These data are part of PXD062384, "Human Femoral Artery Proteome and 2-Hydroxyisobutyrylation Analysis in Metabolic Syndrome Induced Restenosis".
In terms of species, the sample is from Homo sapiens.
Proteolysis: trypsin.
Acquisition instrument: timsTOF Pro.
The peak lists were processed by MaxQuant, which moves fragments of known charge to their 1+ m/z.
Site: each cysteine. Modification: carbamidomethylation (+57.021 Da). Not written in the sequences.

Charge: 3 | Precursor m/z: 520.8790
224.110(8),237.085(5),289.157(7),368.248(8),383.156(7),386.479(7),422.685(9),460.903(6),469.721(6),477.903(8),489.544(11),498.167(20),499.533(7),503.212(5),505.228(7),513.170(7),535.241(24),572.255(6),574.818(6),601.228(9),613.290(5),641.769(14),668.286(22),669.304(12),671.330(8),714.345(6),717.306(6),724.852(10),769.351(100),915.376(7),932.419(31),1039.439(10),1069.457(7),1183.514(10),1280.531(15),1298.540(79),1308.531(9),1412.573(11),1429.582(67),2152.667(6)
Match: unknown